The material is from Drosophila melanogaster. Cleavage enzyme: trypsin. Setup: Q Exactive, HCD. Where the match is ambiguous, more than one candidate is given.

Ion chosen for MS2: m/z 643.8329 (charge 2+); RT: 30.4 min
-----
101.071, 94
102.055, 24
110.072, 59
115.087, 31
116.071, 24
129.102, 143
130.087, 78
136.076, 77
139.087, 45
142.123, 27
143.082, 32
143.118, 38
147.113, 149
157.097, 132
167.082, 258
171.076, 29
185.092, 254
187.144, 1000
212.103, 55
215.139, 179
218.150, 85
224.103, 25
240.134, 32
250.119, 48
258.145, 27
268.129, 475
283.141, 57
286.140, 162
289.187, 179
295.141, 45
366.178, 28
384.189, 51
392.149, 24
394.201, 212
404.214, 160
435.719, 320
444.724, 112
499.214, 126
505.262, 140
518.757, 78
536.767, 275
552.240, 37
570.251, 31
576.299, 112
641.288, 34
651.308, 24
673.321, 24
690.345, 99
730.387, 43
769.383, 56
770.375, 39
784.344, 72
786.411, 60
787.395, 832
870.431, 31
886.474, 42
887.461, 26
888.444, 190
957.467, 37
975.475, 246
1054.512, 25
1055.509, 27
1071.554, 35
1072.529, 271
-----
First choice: TLPSTPNATN(+0.98)AAK (firm)
PTMs: deamidation on N10
Monoisotopic mass: 1285.6514 Da
Mass error: -0.1 ppm
Matched intensity: 86%
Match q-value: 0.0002
Species: Drosophila melanogaster
Order not shown by the fragments: T1-L2
Fragment matches:
internal AA-28 115.087
y1-18 129.102
y1-17 130.087
internal AA 143.082
y1 147.113
internal PS-28 157.097
internal PS-18 167.082
internal PS 185.092
a2 187.144
internal PN 212.103
b2 215.139
y2 218.150
internal PST-18 268.129
internal PNA 283.141
internal PST 286.140
y3 289.187
internal TPNA 384.189
y8^2 394.201
y4 404.214
y9-18^2 435.719
y9^2 444.724
internal PNATN(+0.98) 499.214
y5 505.262
y11^2 536.767
internal PNATN(+0.98)A 570.251
y6 576.299
y7-17 673.321
y7 690.345
y8-18 769.383
y8-17 770.375
y8 787.395
y9-18 870.431
y9 888.444
y10-18 957.467
y10 975.475
y11-18 1054.512
y11-17 1055.509
y11 1072.529